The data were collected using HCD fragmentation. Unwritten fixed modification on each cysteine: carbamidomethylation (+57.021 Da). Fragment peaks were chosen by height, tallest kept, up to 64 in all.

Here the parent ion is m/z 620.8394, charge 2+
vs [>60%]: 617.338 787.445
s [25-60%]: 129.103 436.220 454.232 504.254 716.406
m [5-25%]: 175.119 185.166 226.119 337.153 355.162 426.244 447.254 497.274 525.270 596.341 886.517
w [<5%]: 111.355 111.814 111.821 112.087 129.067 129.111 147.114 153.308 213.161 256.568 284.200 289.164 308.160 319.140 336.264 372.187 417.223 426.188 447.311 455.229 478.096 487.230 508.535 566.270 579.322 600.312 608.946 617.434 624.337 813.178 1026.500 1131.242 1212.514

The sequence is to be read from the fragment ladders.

The neutral mass of the precursor (m/z 620.8394, 2+) is 1239.664 Da.

From the C-terminus, the y series, with water plus one proton (19.018) as its origin:
y1 175.119: +156.101 = R
y2 289.164: +114.045 = N
y3 417.223: +128.059 = Q
y4 504.254: +87.031 = S
y5 617.338: +113.084 = L/I
y6 716.406: +99.068 = V
y7 787.445: +71.039 = A
y8 886.517: +99.072 = V
MH+ minus the last y ion: 354.15 = unidentified residues

Stepping through the b ions from the N-terminus, beginning from a proton (1.007):
b? 355.162: +354.155 = unidentified residues
b? 454.232: +99.070 = V
b? 525.270: +71.038 = A
b? 624.337: +99.067 = V

These steps get as far as [354.155 Da]VAVLSQNR, leaving the gaps open. L stands for leucine or isoleucine, which have the same mass.

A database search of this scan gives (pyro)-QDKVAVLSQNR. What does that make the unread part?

354.155: (pyro)-QDK, 354.154 by calculation
The whole peptide comes to 1239.657 Da, against 1239.664 measured.

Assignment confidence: 99%
Fragment ions: 112.087 imm R-NH3, 175.119 y1+, 185.166 int VL-CO, 213.161 int VL, 284.200 int AVL, 289.164 y2+, 337.153 b3-H2O+, 355.162 b3+, 417.223 y3+, 436.220 b4-H2O+, 454.232 b4+, 487.230 y4-NH3+, 497.274 a5+, 504.254 y4+, 525.270 b5+, 596.341 a6+, 600.312 y5-NH3+, 617.338 y5+, 624.337 b6+, 716.406 y6+, 787.445 y7+, 886.517 y8+